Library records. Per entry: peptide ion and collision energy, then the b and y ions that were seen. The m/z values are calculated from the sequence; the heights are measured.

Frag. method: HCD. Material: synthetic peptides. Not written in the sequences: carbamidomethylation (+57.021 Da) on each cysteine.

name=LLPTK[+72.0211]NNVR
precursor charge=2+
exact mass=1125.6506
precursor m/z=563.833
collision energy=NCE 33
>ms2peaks
175.119 Th, 113 [y1]
227.175 Th, 87 [b2]
274.187 Th, 13 [y2]
351.698 Th, 15 [y5^2]
388.230 Th, 19 [y3]
402.222 Th, 49 [y6^2]
450.749 Th, 1000 [y7^2]
502.273 Th, 101 [y4]
507.291 Th, 25 [y8^2]
702.389 Th, 203 [y5]
803.437 Th, 299 [y6]
900.490 Th, 734 [y7]
1013.574 Th, 7 [y8]

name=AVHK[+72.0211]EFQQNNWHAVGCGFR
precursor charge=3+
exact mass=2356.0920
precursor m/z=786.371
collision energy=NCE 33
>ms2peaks
171.113 Th, 77 [b2]
175.119 Th, 363 [y1]
308.172 Th, 1000 [b3]
322.187 Th, 62 [y2]
379.209 Th, 172 [y3]
508.288 Th, 325 [b4]
520.762 Th, 37 [b8^2]
577.783 Th, 59 [b9^2]
596.261 Th, 81 [y5]
637.330 Th, 291 [b5]
784.399 Th, 221 [b6]
796.374 Th, 94 [b12^2]
831.892 Th, 58 [b13^2]
912.457 Th, 222 [b7]
1040.516 Th, 149 [b8]
1268.602 Th, 204 [b10]
1454.681 Th, 113 [b11]

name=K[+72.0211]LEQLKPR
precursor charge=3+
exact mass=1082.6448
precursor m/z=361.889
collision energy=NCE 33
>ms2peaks
175.119 Th, 415 [y1]
200.637 Th, 10 [y3^2]
272.172 Th, 1000 [y2]
314.207 Th, 160 [b2]
321.208 Th, 44 [y5^2]
385.730 Th, 102 [y6^2]
400.267 Th, 396 [y3]
442.272 Th, 142 [y7^2]
443.250 Th, 136 [b3]
513.351 Th, 448 [y4]
571.309 Th, 22 [b4]
641.409 Th, 355 [y5]
770.452 Th, 163 [y6]

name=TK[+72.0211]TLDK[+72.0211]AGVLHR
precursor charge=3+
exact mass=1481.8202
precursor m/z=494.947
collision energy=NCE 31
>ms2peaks
156.593 Th, 14 [y2^2]
175.119 Th, 404 [y1]
213.135 Th, 29 [y3^2]
262.669 Th, 17 [y4^2]
291.180 Th, 116 [y5^2]
302.171 Th, 514 [b2]
312.178 Th, 364 [y2]
326.698 Th, 74 [y6^2]
403.219 Th, 278 [b3]
416.227 Th, 86 [b6^2]
425.262 Th, 459 [y3]
426.756 Th, 101 [y7^2]
451.745 Th, 20 [b7^2]
480.256 Th, 162 [b8^2]
484.270 Th, 129 [y8^2]
516.303 Th, 146 [b4]
524.330 Th, 98 [y4]
540.812 Th, 29 [y9^2]
581.352 Th, 1000 [y5]
591.336 Th, 316 [y10^2]
631.330 Th, 160 [b5]
652.389 Th, 497 [y6]
691.394 Th, 61 [y11^2]
831.446 Th, 57 [b6]
852.505 Th, 81 [y7]
902.483 Th, 12 [b7]
959.504 Th, 28 [b8]
967.532 Th, 192 [y8]
1181.664 Th, 7 [y10]

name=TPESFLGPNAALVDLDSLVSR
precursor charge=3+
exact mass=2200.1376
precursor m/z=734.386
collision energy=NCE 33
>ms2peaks
175.119 Th, 1000 [y1]
199.108 Th, 73 [b2]
361.219 Th, 77 [y3]
474.303 Th, 98 [y4]
904.473 Th, 210 [y8]
1003.542 Th, 90 [y9]
1014.489 Th, 74 [b10]
1116.626 Th, 79 [y10]

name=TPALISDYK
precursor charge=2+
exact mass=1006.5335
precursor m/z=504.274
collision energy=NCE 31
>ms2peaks
147.113 Th, 385 [y1]
199.108 Th, 450 [b2]
270.145 Th, 354 [b3]
310.176 Th, 1000 [y2]
383.229 Th, 177 [b4]
425.203 Th, 102 [y3]
453.750 Th, 580 [y8^2]
496.313 Th, 45 [b5]
512.235 Th, 292 [y4]
583.345 Th, 8 [b6]
625.319 Th, 371 [y5]
698.372 Th, 66 [b7]
738.403 Th, 406 [y6]
809.440 Th, 526 [y7]
861.435 Th, 2 [b8]
906.493 Th, 90 [y8]

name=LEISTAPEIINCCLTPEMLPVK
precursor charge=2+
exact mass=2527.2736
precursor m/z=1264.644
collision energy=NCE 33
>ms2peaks
147.113 Th, 311 [y1]
243.134 Th, 979 [b2]
246.181 Th, 79 [y2]
343.234 Th, 1000 [y3]
356.218 Th, 150 [b3]
456.318 Th, 207 [y4]
587.359 Th, 74 [y5]
615.335 Th, 38 [b6]
813.454 Th, 747 [y7]
914.502 Th, 199 [y8]
1027.586 Th, 68 [y9]
1187.616 Th, 57 [y10]
1347.647 Th, 84 [y11]
1461.690 Th, 120 [y12]
1913.953 Th, 63 [y16]

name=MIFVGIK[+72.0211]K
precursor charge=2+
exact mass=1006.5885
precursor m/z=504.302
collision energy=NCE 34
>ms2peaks
147.113 Th, 163 [y1]
245.132 Th, 565 [b2]
347.229 Th, 812 [y2]
382.239 Th, 22 [y6^2]
392.200 Th, 116 [b3]
460.313 Th, 132 [y3]
517.334 Th, 820 [y4]
616.403 Th, 438 [y5]
763.471 Th, 1000 [y6]
876.555 Th, 133 [y7]

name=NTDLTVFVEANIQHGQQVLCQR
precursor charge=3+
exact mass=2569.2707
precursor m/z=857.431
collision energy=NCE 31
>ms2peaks
175.119 Th, 308 [y1]
216.098 Th, 1000 [b2]
303.178 Th, 11 [y2]
331.125 Th, 699 [b3]
338.184 Th, 66 [y5^2]
444.209 Th, 173 [b4]
463.208 Th, 265 [y3]
545.257 Th, 174 [b5]
563.283 Th, 174 [y9^2]
576.292 Th, 281 [y4]
627.312 Th, 305 [y10^2]
675.361 Th, 141 [y5]
776.394 Th, 492 [y13^2]
803.419 Th, 396 [y6]
840.915 Th, 263 [y14^2]
884.437 Th, 18 [b16^2]
890.450 Th, 168 [y15^2]
890.462 Th, 168 [b8]
931.478 Th, 164 [y7]
963.984 Th, 855 [y16^2]
988.499 Th, 280 [y8]
1013.518 Th, 250 [y17^2]
1019.504 Th, 34 [b9]
1064.042 Th, 215 [y18^2]
1120.584 Th, 68 [y19^2]
1125.558 Th, 455 [y9]
1178.097 Th, 167 [y20^2]
1204.584 Th, 19 [b11]
1253.617 Th, 242 [y10]
1317.668 Th, 20 [b12]
1680.823 Th, 51 [y14]

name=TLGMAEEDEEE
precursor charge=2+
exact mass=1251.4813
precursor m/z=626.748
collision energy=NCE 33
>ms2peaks
148.060 Th, 1000 [y1]
215.139 Th, 236 [b2]
272.160 Th, 363 [b3]
277.103 Th, 98 [y2]
403.201 Th, 76 [b4]
474.238 Th, 107 [b5]
732.323 Th, 56 [b7]
847.350 Th, 94 [b8]
976.393 Th, 76 [b9]

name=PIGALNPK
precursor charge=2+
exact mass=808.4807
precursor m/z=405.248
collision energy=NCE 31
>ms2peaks
147.113 Th, 387 [y1]
211.144 Th, 172 [b2]
244.166 Th, 373 [y2]
268.166 Th, 38 [b3]
339.203 Th, 32 [b4]
358.208 Th, 709 [y3]
452.287 Th, 10 [b5]
471.293 Th, 66 [y4]
542.330 Th, 38 [y5]
566.330 Th, 29 [b6]
599.351 Th, 1000 [y6]
712.435 Th, 208 [y7]